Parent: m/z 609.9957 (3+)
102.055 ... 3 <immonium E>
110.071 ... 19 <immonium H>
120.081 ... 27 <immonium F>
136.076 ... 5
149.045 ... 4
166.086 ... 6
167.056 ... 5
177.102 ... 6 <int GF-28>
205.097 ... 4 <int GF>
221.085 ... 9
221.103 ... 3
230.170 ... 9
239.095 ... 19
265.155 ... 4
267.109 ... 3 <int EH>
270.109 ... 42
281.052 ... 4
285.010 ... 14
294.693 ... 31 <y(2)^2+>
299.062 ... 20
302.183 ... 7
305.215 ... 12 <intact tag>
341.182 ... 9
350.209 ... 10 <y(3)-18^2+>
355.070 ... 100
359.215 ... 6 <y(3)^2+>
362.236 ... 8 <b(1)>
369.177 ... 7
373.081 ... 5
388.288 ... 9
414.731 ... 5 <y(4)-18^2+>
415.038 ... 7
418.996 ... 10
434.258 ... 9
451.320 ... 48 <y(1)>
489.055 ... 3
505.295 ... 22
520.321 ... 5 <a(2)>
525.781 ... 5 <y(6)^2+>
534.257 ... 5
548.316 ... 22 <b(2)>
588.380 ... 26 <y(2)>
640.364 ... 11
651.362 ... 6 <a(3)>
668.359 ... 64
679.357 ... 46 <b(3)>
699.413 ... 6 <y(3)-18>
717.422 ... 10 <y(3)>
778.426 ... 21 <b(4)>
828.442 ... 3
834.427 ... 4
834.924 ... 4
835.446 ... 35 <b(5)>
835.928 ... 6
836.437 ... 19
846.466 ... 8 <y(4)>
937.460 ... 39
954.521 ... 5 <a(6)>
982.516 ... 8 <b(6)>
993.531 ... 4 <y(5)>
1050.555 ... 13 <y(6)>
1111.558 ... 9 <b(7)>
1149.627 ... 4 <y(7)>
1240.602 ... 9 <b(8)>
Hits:
* [TMTpro]-GWMVGFEEHK[TMTpro] (0.99)
Mods: a TMTpro tag on the N-terminus and a TMTpro tag on K10 | Molecular formula: C72[13C]14H128N16[15N]4O21S | Calculated mass: 1826.9635 Da | Cleavages seen: 9 of 9 | Species: Mus musculus | Neutral mass: 1826.965 Da | Residues whose order the peaks leave open: none

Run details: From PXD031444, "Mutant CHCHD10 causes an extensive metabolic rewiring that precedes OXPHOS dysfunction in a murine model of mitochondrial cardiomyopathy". Species sampled: Mus musculus. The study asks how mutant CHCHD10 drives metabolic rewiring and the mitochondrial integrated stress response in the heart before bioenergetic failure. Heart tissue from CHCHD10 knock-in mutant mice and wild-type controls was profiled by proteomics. Experimental condition: material: heart. Enzymatic digestion was performed using trypsin. Spectra were acquired by HCD fragmentation; the instrument was Orbitrap Fusion Lumos.